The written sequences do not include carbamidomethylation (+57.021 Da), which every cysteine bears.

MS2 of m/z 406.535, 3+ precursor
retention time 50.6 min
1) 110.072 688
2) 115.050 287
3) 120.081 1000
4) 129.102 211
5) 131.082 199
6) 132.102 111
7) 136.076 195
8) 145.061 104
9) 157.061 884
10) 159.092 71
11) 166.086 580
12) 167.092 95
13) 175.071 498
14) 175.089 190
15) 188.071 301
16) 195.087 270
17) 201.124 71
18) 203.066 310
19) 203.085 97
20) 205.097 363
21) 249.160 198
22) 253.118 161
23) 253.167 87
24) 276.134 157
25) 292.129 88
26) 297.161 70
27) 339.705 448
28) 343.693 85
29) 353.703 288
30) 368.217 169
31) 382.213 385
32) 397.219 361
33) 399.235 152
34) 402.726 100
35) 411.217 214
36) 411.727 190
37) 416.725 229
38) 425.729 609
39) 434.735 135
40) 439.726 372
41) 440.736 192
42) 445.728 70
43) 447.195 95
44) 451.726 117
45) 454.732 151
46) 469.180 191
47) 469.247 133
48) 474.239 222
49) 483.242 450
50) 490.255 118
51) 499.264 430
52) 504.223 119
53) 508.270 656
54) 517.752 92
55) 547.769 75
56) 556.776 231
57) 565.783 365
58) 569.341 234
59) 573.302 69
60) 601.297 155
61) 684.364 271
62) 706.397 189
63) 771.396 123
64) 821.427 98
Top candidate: SDLREIGHGSF, high
Formula: C52H80N16O18; Bond coverage: 9 of 10; Protein match: Serine/threonine-protein kinase TAO2 (TAOK2, Q9UL54)
Identified fragments: immonium F = 120.081; immonium H = 110.072; y9++ = 508.270; y1 = 166.086; a2 = 175.071; b9++ = 483.242; y9-H2O++ = 499.264; y10++ = 565.783; b2 = 203.066; internal GH = 195.087; y10-H2O++ = 556.776; b9-H2O++ = 474.239; y2 = 253.118; b5 = 601.297; internal LRE = 399.235; b8++ = 454.732; b7 = 771.396; y5 = 504.223; y8++ = 451.726; internal GS = 145.061; y4 = 447.195; internal GH-CO = 167.092; b10-H2O++ = 517.752; y3-H2O = 292.129; b8-H2O++ = 445.728; a5 = 573.302

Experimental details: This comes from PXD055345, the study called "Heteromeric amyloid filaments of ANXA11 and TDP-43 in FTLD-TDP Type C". The biological source of the sample is Homo sapiens. Conditions of this sample: material: prefrontal cortex, sarkosyl-insoluble filament extract; clinical group: FTLD-TDP type C; extract: sarkosyl-insoluble, chymotrypsin digest; fraction: 2. Protease for the digest: chymotrypsin. Fragment spectra were generated by HCD and measured on Q Exactive Plus.